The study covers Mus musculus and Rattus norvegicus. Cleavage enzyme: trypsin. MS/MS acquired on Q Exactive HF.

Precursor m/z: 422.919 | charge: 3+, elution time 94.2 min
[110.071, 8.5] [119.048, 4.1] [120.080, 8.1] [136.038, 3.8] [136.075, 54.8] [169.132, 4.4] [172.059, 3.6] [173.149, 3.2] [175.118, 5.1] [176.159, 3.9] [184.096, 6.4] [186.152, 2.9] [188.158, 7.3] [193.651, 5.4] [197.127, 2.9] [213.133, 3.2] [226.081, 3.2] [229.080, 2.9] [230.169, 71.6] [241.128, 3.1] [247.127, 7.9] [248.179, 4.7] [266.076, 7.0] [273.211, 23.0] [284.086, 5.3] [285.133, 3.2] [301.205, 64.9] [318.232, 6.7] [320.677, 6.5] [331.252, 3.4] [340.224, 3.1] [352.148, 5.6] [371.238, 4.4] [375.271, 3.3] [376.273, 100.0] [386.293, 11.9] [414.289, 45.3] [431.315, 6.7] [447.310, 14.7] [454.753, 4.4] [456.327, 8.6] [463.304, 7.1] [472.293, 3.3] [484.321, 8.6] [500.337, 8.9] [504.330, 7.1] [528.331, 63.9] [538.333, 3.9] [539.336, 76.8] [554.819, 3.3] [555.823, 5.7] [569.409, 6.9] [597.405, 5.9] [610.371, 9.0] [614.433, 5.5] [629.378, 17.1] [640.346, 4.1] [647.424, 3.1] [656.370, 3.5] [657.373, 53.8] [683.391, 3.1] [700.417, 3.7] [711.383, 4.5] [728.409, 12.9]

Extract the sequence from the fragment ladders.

The 3+ precursor ion, m/z 422.919, has neutral mass 1265.735 Da.

Reading the y ions from the C-terminus, with water plus a proton (19.018) as the start:
y1 376.273: +357.255 = K(+229.16)
y2 539.336: +163.063 = Y
y3 610.371: +71.035 = A
From the last y ion to the whole peptide (MH+): 656.37 = residues left unassigned

The b series goes from the N-terminus, and its starting value is a proton (1.007):
b1 301.205: +300.198 = A with the terminal +229.16
b2 414.289: +113.084 = L/I
b3 528.331: +114.042 = N
b4 657.373: +129.042 = E
b5 728.409: +71.036 = A
Step from the last b ion to MH+ less water: 520.32 = maybe K(+229.16) + Y; order not shown

This spectrum was matched to (tmt)-AINEAYK(tmt), which has a computed mass of 1265.739 Da. The mass differences alone cannot distinguish L from I.

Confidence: 0.99
Annotated peaks:
  376.273 y1
  539.336 y2
  610.371 y3
  301.205 b1
  414.289 b2
  528.331 b3
  657.373 b4
  728.409 b5
  640.346 b4-NH3
  711.383 b5-NH3
  273.211 a1
  386.293 a2
  500.337 a3
  629.378 a4
  700.417 a5
  136.075 imm. Y
  230.169 cleaved tag